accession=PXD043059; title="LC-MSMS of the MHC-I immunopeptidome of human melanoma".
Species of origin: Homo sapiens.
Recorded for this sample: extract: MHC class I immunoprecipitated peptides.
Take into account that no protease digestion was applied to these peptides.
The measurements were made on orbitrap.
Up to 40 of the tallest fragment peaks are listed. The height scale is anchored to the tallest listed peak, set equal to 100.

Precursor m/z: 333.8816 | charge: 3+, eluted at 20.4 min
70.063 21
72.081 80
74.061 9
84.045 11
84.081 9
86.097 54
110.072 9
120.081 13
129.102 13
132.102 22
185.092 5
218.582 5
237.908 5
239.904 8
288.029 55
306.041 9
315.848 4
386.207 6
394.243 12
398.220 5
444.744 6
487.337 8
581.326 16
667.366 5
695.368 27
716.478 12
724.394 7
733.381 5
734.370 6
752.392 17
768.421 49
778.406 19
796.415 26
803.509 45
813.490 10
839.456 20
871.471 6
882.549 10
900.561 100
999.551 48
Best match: VPSTKKRAL
Estimated probability: 99%
Mods: none
Error: -0.7 ppm
Cleavages seen: 5 of 8
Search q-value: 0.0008
Protein: Teashirt homolog 1 (TSHZ1, Q6ZSZ6)
Residues: 348-356
Protein's organism: Homo sapiens
Measured neutral mass: 998.623 Da
Assignments: {"70.063": "imm(P)", "72.081": "imm(V)", "74.061": "imm(T)", "84.081": "imm(K-NH3)", "86.097": "imm(L/I)", "132.102": "y1", "185.092": "internal PS", "487.337": "y4", "716.478": "y6", "803.509": "y7", "882.549": "y8-H2O", "900.561": "y8"}